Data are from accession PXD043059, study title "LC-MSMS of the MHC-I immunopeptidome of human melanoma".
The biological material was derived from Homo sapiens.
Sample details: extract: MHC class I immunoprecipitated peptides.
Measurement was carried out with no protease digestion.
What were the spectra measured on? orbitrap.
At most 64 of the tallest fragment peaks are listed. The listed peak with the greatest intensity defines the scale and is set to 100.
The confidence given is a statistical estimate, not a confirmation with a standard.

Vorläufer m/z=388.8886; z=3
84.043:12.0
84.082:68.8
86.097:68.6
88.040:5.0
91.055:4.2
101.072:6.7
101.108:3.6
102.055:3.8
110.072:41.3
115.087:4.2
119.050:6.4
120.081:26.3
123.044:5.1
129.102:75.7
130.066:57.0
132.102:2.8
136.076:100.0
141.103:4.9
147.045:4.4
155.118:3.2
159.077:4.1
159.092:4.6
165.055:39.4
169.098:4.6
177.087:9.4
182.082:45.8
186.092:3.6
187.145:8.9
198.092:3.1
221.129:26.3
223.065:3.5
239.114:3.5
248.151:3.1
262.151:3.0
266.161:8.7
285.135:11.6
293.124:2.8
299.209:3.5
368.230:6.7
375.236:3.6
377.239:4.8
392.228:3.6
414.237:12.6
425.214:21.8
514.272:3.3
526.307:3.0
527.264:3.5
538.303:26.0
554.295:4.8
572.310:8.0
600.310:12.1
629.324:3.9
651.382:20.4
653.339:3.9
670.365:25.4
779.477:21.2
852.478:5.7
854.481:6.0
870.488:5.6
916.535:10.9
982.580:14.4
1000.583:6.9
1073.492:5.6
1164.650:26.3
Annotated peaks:
| m/z | ion |
|---|---|
| 182.082 | y1 +Y |
| 425.214 | y3 +SR |
| 538.303 | y4 +I |
| 651.382 | y5 +I |
| 779.477 | y6 +K |
| 916.535 | y7 +H |
| 514.272 | b4 |
| 414.237 | b7^2 +IIS |
| 221.129 | a2 |
| 1164.650 | precursor |
| 266.161 | internal HK |
| 285.135 | internal FH |
| 84.082 | imm K-17 |
| 86.097 | imm L/I |
| 101.108 | imm K |
| 110.072 | imm H |
| 120.081 | imm F |
| 136.076 | imm Y |
Suggested sequence: TFHKIISRY
How sure: 0.99
Calculated mass: 1163.6451 Da
Precursor error: -1.0 ppm
Protein match: Adenosine receptor A2b (ADORA2B, P29275)
Protein positions: 300-308
Protein's organism: Homo sapiens
Precursor neutral mass: 1163.644 Da
Order taken from the database: T1-F2